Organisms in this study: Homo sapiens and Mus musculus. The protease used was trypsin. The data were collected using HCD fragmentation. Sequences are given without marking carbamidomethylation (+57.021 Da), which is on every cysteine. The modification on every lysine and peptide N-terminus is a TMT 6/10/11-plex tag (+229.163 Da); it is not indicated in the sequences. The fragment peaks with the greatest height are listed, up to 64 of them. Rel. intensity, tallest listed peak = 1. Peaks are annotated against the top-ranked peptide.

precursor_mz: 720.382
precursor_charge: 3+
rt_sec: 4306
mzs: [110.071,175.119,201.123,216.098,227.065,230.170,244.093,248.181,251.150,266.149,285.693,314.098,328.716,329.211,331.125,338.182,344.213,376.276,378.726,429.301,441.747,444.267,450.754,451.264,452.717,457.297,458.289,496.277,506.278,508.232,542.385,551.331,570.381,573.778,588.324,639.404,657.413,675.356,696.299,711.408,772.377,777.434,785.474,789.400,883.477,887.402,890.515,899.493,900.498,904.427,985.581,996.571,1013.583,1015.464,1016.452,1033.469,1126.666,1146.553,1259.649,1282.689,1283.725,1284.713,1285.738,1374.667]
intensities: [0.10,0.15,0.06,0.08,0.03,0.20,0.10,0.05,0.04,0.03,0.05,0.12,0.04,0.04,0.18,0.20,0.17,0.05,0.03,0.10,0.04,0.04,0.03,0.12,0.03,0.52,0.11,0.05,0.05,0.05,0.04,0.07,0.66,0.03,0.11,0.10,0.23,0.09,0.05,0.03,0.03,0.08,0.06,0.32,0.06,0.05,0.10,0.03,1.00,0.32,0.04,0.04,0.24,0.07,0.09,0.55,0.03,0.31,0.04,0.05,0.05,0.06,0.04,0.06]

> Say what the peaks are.
- 175.119: y1+
- 338.182: y2+
- 451.264: y3+
- 588.324: y4+
- 675.356: y5+
- 789.400: y6+
- 904.427: y7+
- 452.717: y7++
- 1033.469: y8+
- 1146.553: y9+
- 573.778: y9++
- 1374.667: y11+
- 344.213: b1+
- 457.297: b2+
- 570.381: b3+
- 657.413: b4+
- 785.474: b5+
- 900.498: b6+
- 1013.583: b7+
- 1126.666: b8+
- 772.377: y6-NH3+
- 887.402: y7-NH3+
- 1015.464: y8-H2O+
- 508.232: y8-H2O++
- 639.404: b4-H2O+
- 883.477: b6-NH3+
- 429.301: a2+
- 542.385: a3+
- 985.581: a7+
- 201.123: internal LS
- 216.098: internal SQ
- 244.093: internal QD
- 251.150: internal HL
- 331.125: internal SQD
- 110.071: immonium H
- 230.170: tag ion

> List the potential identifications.
NILSQDLLEDNSHLYR 99%